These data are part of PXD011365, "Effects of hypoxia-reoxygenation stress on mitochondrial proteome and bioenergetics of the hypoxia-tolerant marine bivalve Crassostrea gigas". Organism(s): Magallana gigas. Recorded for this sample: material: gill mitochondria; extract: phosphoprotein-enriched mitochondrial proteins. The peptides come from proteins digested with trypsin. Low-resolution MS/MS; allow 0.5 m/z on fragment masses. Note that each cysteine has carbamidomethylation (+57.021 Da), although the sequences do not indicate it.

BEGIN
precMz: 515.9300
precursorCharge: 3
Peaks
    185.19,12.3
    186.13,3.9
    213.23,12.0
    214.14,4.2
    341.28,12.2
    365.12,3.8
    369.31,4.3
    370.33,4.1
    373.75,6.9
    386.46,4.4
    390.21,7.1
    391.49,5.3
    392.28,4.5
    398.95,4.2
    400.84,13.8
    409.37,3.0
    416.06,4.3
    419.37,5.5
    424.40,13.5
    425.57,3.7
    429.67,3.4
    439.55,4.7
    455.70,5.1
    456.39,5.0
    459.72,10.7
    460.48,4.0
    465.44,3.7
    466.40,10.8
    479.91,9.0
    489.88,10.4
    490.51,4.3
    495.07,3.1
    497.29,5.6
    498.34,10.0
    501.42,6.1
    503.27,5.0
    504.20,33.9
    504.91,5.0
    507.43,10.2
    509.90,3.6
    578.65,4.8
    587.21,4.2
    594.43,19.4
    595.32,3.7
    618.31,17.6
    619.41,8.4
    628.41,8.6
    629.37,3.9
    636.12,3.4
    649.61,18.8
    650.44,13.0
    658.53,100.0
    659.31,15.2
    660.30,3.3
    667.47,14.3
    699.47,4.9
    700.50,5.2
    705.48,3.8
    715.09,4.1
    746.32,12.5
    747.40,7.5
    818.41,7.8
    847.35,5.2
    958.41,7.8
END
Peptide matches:
  VIQDATATQDINEK | 0.99
PTMs: none | Molecular formula: C64H108N18O26 | Monoisotopic mass: 1544.7682 Da | Error: -0.0 ppm | Share of listed intensity explained: 52% | Bond coverage: 10 of 13 | Measured neutral mass: 1544.768 Da
Interpreted peaks: y3 390.21; y4 503.27; y5 618.31; y6 746.32; y6(2+) 373.75; y7(2+) 424.40; y8(2+) 459.72; y12(2+) 667.47; b2 213.23; b3 341.28; b4 456.39; b6 628.41; b7 699.47; b8(2+) 400.84; b13(2+) 700.50; y11-H2O(2+) 594.43; y12-H2O(2+) 658.53; a2 185.19; y5 iso1 619.41; b6 iso1 629.37; y6 iso1 747.40